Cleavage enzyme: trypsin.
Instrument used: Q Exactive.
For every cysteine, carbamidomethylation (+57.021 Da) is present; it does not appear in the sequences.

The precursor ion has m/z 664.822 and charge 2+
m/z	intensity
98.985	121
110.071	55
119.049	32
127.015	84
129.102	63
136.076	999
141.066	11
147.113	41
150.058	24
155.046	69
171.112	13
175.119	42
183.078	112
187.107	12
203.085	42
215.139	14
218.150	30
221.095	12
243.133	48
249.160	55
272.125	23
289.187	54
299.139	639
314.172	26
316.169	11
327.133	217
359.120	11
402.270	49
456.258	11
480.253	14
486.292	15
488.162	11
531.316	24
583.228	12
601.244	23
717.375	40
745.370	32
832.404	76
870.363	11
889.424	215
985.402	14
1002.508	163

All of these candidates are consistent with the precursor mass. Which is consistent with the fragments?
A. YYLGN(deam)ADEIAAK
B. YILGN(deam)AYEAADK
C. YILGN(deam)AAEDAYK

A, that is, YYLGN(deam)ADEIAAK.

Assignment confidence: 0.99
Marked peaks:
mz,ion
129.102,y1-H2O
136.076,imm Y
147.113,y1
171.112,LG internal
215.139,EI-CO internal
218.150,y2
243.133,EI internal
289.187,y3
299.139,a2
314.172,EIA internal
327.133,b2
359.120,GN(deam)AD internal
402.270,y4
531.316,y5
717.375,y7
832.404,y8
889.424,y9
1002.508,y10